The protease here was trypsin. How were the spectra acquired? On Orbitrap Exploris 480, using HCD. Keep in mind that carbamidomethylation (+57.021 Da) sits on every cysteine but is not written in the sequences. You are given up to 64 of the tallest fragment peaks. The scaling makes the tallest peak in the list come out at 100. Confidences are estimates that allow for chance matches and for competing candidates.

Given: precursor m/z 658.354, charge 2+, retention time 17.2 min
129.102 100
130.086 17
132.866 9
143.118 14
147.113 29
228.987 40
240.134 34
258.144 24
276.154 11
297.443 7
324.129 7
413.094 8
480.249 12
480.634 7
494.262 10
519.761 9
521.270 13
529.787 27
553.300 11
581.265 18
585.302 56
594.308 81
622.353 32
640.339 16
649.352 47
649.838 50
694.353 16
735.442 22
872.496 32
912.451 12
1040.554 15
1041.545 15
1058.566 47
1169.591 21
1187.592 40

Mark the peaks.
147.113,y1 +K
276.154,y2 +E
480.249,y4 +GF
494.262,y8^2+
1058.566,y9 +A
529.787,y9^2+
1187.592,y10 +E
594.308,y10^2+
258.144,b2 +KE
1040.554,b9
1169.591,b10 +E
585.302,b10^2+
129.102,y1-H2O
130.086,y1-NH3
1041.545,y9-NH3
521.270,y9-NH3^2+
240.134,b2-H2O
649.352,prec-H2O^2+
649.838,prec-NH3^2+

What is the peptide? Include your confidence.
KEAEHIKGFEK
Chance of being right: 99%

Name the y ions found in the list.
y1, y2, y4, y8, y9 and y10.